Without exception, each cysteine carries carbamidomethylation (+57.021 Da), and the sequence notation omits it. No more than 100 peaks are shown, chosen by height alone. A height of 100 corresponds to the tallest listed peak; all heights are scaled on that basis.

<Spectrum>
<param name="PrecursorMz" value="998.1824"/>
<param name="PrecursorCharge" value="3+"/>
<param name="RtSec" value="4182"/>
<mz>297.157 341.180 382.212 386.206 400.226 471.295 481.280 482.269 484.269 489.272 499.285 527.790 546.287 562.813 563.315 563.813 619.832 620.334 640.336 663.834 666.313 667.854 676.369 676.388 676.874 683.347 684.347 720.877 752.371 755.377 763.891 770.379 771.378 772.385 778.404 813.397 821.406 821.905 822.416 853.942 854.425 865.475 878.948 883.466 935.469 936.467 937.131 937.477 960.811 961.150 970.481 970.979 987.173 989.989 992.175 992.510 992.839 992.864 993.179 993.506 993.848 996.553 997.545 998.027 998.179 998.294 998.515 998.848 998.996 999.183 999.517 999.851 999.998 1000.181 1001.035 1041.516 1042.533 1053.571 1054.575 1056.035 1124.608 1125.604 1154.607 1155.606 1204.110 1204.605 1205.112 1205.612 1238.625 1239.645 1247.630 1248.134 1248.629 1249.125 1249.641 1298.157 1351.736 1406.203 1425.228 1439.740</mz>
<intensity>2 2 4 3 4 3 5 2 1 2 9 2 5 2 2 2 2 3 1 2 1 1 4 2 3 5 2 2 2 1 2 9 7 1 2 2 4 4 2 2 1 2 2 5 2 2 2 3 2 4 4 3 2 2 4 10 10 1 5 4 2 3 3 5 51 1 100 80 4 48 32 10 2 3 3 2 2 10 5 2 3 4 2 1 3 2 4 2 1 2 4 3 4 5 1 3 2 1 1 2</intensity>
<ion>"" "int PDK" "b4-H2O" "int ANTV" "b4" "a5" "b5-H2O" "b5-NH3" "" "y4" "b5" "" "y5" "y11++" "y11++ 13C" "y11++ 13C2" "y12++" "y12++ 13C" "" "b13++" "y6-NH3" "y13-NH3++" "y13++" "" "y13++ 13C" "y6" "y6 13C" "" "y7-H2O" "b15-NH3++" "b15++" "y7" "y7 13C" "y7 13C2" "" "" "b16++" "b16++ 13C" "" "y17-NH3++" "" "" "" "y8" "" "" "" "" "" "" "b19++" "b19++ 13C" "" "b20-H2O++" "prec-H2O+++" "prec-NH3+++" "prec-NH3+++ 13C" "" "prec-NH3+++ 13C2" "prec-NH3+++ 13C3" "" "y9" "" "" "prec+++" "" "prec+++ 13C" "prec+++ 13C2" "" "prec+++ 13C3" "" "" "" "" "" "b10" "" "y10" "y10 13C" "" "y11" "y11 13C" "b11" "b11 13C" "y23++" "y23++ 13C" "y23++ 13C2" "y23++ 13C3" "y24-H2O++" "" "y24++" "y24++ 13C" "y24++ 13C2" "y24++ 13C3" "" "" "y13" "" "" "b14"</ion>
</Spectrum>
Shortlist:
1. IANTVSPDKDIDGLSDLNAGLLSHGNLDK (prob. 0.99)
Calculated monoisotopic mass: 2991.5149 Da
Intensity explained: 81%
Bonds covered: 18 of 28
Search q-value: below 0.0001
Measured neutral mass: 2991.525 Da
Stretches of unproven order: I1-T4, P7-D10, D12-G13, N26-K29

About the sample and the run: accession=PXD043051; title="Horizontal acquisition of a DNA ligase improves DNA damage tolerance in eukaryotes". Derived from Adineta vaga. Conditions of this sample: material: whole animal soluble protein extract. The protease here was trypsin. Instrument of acquisition: timsTOF Pro.